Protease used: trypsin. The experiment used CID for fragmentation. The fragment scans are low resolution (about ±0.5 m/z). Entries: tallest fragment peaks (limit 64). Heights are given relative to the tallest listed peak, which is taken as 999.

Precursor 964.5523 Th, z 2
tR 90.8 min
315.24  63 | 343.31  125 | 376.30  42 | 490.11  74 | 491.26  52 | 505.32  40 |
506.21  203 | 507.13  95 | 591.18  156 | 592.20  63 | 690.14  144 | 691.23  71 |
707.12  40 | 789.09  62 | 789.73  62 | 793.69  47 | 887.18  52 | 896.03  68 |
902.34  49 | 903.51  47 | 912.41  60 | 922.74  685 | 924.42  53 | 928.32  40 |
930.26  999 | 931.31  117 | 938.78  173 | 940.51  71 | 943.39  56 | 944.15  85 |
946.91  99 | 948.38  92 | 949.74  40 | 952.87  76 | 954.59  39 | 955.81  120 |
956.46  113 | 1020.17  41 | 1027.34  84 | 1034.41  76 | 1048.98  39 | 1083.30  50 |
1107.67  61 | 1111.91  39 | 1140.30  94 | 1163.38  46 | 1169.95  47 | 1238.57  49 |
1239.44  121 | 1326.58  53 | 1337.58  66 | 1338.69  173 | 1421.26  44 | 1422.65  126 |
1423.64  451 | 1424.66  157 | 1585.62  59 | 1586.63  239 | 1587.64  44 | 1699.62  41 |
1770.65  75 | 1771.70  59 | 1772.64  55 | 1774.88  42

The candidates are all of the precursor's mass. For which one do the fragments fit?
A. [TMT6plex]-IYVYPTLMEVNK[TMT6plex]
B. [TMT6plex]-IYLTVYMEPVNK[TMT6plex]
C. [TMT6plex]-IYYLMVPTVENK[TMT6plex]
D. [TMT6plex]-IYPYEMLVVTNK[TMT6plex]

D
Totals of matched b and y ions: 7 for A, 8 for B, 7 for C and 13 for D.

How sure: 0.99
Fragment ions:
mz,ion
315.24,a1
343.31,b1
376.30,y1
490.11,y2
506.21,b2
591.18,y3
592.20,y3 M+1
690.14,y4
691.23,y4 M+1
902.34,y6
956.46,precursor-NH3 2+
1238.57,b8
1337.58,b9
1422.65,y10
1585.62,y11